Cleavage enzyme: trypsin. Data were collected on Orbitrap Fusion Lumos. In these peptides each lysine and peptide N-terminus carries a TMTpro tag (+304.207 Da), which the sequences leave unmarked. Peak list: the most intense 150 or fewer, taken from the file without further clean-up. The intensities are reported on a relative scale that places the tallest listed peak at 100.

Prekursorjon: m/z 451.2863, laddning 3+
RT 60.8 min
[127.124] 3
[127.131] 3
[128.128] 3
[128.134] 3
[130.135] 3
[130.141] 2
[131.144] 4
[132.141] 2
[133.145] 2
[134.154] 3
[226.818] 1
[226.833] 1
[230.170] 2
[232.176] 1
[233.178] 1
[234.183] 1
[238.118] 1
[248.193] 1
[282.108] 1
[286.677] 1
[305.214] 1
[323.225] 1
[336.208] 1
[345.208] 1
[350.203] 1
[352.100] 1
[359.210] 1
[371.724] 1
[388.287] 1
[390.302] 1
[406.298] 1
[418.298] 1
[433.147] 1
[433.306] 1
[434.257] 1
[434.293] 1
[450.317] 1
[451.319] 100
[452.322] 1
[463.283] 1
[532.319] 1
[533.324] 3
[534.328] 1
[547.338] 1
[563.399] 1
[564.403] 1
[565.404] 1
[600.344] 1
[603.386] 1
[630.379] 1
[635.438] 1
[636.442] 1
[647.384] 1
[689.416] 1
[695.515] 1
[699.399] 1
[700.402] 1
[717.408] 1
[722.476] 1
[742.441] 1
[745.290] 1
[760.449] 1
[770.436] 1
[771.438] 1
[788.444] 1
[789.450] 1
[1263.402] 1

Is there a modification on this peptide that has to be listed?
Modifications to report: none.

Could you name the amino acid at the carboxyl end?
Lysine (K).

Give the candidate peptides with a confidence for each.
1. IDPSAIK (99%)

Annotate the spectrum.
reporter ion 131.144, reporter ion 127.131, reporter ion 127.124, reporter ion 128.128, b2 533.324, reporter ion 130.135, reporter ion 134.154, reporter ion 128.134, reporter ion 130.141, reporter ion 132.141, reporter ion 133.145, whole tag 305.214, y1-17 434.293, b4-18 699.399, y2 564.403, b1 418.298, b5 788.444, b4 717.408, y3 635.438, b2 13C 534.328, a1 390.302, a5 760.449, b4-18 13C 700.402, b3 630.379, b5 13C 789.450, y4 722.476, b5-18 770.436, y2 13C 565.404, b5-18 13C 771.438, a4 689.416, y1-18 433.306, y3 13C 636.442

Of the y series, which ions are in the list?
y2, y3 and y4.

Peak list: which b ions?
b1, b2, b3, b4 and b5.

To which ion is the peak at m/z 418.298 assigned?
m/z 418.298 is labelled b1, which refers to the first residue (I), charge 1+.